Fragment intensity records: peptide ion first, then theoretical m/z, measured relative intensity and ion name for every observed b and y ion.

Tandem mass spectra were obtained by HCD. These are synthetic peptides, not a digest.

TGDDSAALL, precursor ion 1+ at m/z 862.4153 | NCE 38
132.102 2 y1
159.076 58 b2
245.186 11 y2
274.103 100 b3
389.130 81 b4
476.162 17 b5
547.199 18 b6
618.237 12 b7

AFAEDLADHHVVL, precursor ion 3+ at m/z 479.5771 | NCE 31
132.102 41 y1
219.113 100 b2
231.170 55 y2
290.150 12 b3
360.195 2 y6^2+
395.714 1 y7^2+
419.193 2 b4
452.256 10 y8^2+
467.298 12 y4
509.769 16 y9^2+
534.219 3 b5
554.246 29 b10^2+
574.291 25 y10^2+
603.781 11 b11^2+
609.809 87 y11^2+
647.304 2 b6
683.344 14 y12^2+
719.383 12 y6
790.421 25 y7
903.505 9 y8
970.427 5 b9
1018.532 21 y9
1107.485 6 b10
1147.574 4 y10

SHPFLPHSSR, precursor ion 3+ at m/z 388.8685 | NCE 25
175.119 2 y1
225.098 100 b2
243.625 6 y4^2+
262.151 2 y2
292.151 17 y5^2+
348.693 10 y6^2+
349.183 16 y3
422.227 3 y7^2+
469.219 7 b4
470.754 80 y8^2+
486.242 11 y4
582.303 5 b5
583.295 97 y5
679.356 2 b6
696.379 27 y6
843.447 12 y7

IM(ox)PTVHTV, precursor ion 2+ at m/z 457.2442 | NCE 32
110.071 21 Imm-H
118.086 2 y1
219.134 12 y2
261.127 42 b2
327.184 8 y6^2+
356.193 53 y3
400.702 5 y7^2+
455.261 9 y4
556.309 8 y5
558.296 1 b5
653.362 100 y6
800.397 5 y7

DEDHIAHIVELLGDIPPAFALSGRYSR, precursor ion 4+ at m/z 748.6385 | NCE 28
175.119 2 y1
408.888 1 y11^3+
409.675 14 b7^2+
441.239 12 y12^3+
466.217 18 b8^2+
497.163 2 b4
515.751 16 b9^2+
580.273 90 b10^2+
610.247 3 b5
612.828 8 y11^2+
636.815 51 b11^2+
661.354 80 y12^2+
681.284 3 b6
693.357 8 b12^2+
717.896 37 y13^2+
721.867 4 b13^2+
775.410 17 y14^2+
779.381 18 b14^2+
803.920 100 y15^2+
804.413 91 b23^3+
818.343 14 b7
835.923 2 b15^2+
860.462 28 y16^2+
917.005 9 y17^2+
931.427 6 b8
981.526 10 y18^2+
1030.495 4 b9
1031.060 3 y19^2+
1159.538 6 b10
1272.622 4 b11
1557.754 1 b14

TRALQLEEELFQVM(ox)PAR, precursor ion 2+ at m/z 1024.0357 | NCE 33
175.119 100 y1
258.156 19 b2
343.209 78 y3
535.777 16 b9^2+
570.336 14 b5
665.854 12 b11^2+
683.420 14 b6
812.462 69 b7
941.505 58 b8
1070.548 72 b9
1183.632 21 b10
1235.609 15 y10
1330.700 19 b11
1364.651 19 y11
1458.759 37 b12
1557.827 32 b13

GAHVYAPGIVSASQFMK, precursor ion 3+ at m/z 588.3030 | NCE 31
147.113 6 y1
266.125 11 b3
278.153 7 y2
348.677 4 b7^2+
365.193 17 b4
377.188 8 b8^2+
425.222 13 y3
433.730 10 b9^2+
449.229 2 y8^2+
483.264 2 b10^2+
526.780 2 b11^2+
528.257 16 b5
553.280 5 y4
582.808 1 y11^2+
599.294 56 b6
640.312 29 y5
696.346 1 b7
711.349 33 y6
753.368 66 b8
798.381 100 y7
866.452 56 b9
897.450 35 y8
965.520 4 b10
1067.555 3 y10

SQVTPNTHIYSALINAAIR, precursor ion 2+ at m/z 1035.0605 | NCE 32
175.119 21 y1
216.098 76 b2
315.166 32 b3
359.240 3 y3
416.214 21 b4
544.320 18 y5
614.801 3 b11^2+
657.404 12 y6
671.385 12 y12^2+
763.404 6 b14^2+
770.488 9 y7
778.931 6 y14^2+
827.457 76 y15^2+
841.525 21 y8
865.416 12 b8
877.981 26 y16^2+
927.515 6 y17^2+
928.557 29 y9
978.500 6 b9
1091.621 100 y10
1141.564 6 b10
1204.705 38 y11
1341.764 29 y12
1442.811 9 y13
1556.854 9 y14
1653.907 71 y15
1754.955 6 y16